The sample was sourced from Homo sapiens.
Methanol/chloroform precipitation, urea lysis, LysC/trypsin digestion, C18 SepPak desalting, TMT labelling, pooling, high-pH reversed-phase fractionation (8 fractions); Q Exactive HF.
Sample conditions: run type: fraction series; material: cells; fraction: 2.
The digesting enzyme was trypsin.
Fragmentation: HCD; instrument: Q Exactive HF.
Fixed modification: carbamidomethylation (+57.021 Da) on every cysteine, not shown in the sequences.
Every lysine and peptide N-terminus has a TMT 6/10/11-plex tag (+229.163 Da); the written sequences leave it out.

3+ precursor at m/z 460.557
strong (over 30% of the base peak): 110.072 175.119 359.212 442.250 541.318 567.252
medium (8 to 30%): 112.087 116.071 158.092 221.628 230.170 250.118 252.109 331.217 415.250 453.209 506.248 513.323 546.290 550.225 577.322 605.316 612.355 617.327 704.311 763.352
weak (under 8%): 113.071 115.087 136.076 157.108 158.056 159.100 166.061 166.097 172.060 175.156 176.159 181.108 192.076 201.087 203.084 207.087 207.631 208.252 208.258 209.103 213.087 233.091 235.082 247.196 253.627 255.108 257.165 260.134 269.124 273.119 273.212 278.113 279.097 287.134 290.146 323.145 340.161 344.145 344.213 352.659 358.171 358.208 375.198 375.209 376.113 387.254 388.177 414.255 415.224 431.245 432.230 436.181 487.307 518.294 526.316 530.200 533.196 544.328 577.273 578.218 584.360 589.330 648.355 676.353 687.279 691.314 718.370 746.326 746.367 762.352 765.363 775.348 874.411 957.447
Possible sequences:
- EM(ox)VAHNYDR (99%)
Modified residues: oxidation on M2; Formula: C55[13C]4H91N16[15N]O19S; Calculated monoisotopic mass: 1378.6502 Da; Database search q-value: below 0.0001; Source protein: Microsomal triglyceride transfer protein large subunit (MTTP, P55157); Protein positions: 599-607; Species: Homo sapiens; Observed mass: 1378.649 Da
Peak labels:
- y1, 175.119
- y2, 290.146
- y3, 453.209
- y4, 567.252
- y5, 704.311
- y5(2+), 352.659
- y6, 775.348
- y6(2+), 388.177
- y7, 874.411
- b1, 359.212
- b2, 506.248
- b3, 605.316
- b4, 676.353
- y1-H2O, 157.108
- y1-NH3, 158.092
- y2-NH3, 273.119
- y3-NH3, 436.181
- y4-NH3, 550.225
- y5-NH3, 687.279
- y5-NH3(2+), 344.145
- y8-CH4SO, 957.447
- b2-CH4SO, 442.250
- b3-CH4SO, 541.318
- b4-CH4SO, 612.355
- a1, 331.217
- a3, 577.322
- a4, 648.355
- int(AH-CO), 181.108
- int(AH), 209.103
- int(NY-CO), 250.118
- int(HN), 252.109
- int(NY), 278.113
- int(YD), 279.097
- int(AHN), 323.145
- int(HNYD), 530.200
- imm H, 110.072
- imm R-NH3, 112.087
- imm Y, 136.076
- whole tag, 230.170